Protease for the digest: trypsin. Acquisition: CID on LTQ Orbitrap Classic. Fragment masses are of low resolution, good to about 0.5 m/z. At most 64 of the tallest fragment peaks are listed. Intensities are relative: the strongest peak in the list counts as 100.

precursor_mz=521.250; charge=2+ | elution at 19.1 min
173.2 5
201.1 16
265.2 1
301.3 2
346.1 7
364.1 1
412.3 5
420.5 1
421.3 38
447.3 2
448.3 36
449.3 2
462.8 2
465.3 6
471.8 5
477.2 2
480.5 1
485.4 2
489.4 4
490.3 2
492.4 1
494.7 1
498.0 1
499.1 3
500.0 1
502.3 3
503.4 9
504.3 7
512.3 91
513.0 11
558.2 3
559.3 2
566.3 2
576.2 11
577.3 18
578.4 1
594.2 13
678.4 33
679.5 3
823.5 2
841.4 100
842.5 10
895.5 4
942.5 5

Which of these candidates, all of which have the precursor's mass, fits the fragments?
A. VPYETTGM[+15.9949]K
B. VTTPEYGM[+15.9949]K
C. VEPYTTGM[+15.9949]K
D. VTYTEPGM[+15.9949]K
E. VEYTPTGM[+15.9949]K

Choice D (VTYTEPGM[+15.9949]K).

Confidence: 90%
Close rivals: VTYTEP[+15.9949]GMK, probability 5%
Peaks accounted for (first sequence):
| m/z | ion |
|---|---|
| 841.4 | y(7) |
| 512.3 | precursor-H2O^2 |
| 421.3 | y(7)^2 |
| 448.3 | y(4) |
| 678.4 | y(6) |
| 577.3 | y(5) |
| 201.1 | b(2) |
| 594.2 | b(5) |
| 576.2 | b(5)-H2O |
| 842.5 | y(7) iso1 |
| 346.1 | b(3)-H2O |
| 465.3 | b(4) |
| 942.5 | y(8) |
| 173.2 | a(2) |
| 412.3 | y(7)-H2O^2 |
| 471.8 | y(8)^2 |
| 895.5 | b(8) |
| 679.5 | y(6) iso1 |
| 462.8 | y(8)-H2O^2 |
| 447.3 | b(4)-H2O |
| 449.3 | y(4) iso1 |
| 578.4 | y(5) iso1 |